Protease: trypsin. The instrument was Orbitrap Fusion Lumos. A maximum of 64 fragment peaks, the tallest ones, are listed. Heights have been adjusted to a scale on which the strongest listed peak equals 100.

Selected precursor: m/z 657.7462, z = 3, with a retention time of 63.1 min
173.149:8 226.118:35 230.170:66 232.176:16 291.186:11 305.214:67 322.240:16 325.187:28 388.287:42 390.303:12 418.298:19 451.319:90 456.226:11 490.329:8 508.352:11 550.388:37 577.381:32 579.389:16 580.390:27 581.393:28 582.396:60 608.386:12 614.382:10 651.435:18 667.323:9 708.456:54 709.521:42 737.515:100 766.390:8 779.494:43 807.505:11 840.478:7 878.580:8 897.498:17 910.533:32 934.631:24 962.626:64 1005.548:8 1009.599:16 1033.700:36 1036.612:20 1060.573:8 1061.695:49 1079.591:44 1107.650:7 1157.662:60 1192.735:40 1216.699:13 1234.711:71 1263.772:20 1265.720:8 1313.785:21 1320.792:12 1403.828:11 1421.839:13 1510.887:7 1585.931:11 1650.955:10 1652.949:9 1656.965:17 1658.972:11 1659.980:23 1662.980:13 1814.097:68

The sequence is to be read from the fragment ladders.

The precursor is at m/z 657.7462, its charge is 3+, and its neutral mass is 1970.217 Da.

Beginning at water plus a proton (19.018), read the y ions from the C-terminus:
y1 451.319: +432.301 = K(+304.21)
y2 550.388: +99.069 = V
y3 651.435: +101.047 = T
y4 708.456: +57.021 = G
y5 779.494: +71.038 = A
y6 910.533: +131.039 = M
y7 1009.599: +99.066 = V
y9 1234.711: +225.112 = a mass that would fit P + Q
Gap from the last y ion to MH+: 736.51 = K(+304.21) with the terminal +304.21

b-ion ladder, read starting at the N-terminus, from a single proton (1.007):
b1 737.515: +736.508 = K(+304.21) with the terminal +304.21
b3 962.626: +225.111 = a mass that would fit P + Q
b4 1061.695: +99.069 = V
b5 1192.735: +131.040 = M
b6 1263.772: +71.037 = A
b7 1320.792: +57.020 = G
b8 1421.839: +101.047 = T
Between the last b ion and the whole peptide (MH+ - H2O): 531.37 = a mass that would fit K(+304.21) + V

Result: (+304.21)-K(+304.21)[gap 225.111]VMAGTVK(+304.21), incomplete where a mass is shown.

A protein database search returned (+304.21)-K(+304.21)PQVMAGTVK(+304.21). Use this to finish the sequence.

- PQ: calculated 225.111, observed 225.111
Whole peptide: calculated 1970.217 Da, measured 1970.217.

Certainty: firm
Marked peaks: 226.12 -> internal-PQ; 305.21 -> tag ion; 325.19 -> internal-PQV; 451.32 -> y1; 456.23 -> internal-PQVM; 550.39 -> y2; 651.44 -> y3; 708.46 -> y4; 709.52 -> a1; 737.52 -> b1; 779.49 -> y5; 910.53 -> y6; 934.63 -> a3; 962.63 -> b3; 1009.60 -> y7; 1033.70 -> a4; 1061.70 -> b4; 1192.74 -> b5; 1216.70 -> y9-H2O; 1234.71 -> y9; 1263.77 -> b6; 1320.79 -> b7; 1403.83 -> b8-H2O; 1421.84 -> b8